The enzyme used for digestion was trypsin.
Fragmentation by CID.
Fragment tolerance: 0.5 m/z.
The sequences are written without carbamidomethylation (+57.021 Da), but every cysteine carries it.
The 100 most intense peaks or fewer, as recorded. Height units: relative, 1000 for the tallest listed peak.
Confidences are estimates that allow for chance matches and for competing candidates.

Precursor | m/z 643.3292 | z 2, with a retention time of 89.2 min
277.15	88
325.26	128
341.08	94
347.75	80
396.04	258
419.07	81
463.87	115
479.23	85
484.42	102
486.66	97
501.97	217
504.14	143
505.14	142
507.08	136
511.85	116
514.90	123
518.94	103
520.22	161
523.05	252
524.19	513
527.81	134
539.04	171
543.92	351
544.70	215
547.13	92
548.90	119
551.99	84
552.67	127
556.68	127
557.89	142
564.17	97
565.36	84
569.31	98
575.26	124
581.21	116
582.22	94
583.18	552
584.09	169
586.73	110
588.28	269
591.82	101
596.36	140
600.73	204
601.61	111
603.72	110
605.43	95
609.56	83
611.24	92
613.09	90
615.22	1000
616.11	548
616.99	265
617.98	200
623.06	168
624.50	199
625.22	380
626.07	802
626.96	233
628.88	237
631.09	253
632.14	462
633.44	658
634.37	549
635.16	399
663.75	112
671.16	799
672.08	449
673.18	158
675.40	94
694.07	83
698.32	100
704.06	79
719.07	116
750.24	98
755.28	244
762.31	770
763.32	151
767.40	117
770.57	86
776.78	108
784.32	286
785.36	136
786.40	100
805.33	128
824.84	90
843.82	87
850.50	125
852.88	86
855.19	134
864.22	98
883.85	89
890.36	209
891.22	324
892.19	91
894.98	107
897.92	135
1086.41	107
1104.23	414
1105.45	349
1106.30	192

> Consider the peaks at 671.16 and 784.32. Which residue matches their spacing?
The gap comes to 113.16. The residue that fits is leucine or isoleucine (L/I), residue mass 113.08.

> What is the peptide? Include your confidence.
#1 AGMELLFQTIY (prob. 99%)

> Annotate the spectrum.
  396.04 y3
  524.19 y4
  615.22 b6
  671.16 y5
  672.08 y5 M+1
  762.31 b7
  763.32 b7 M+1
  784.32 y6
  785.36 y6 M+1
  890.36 b8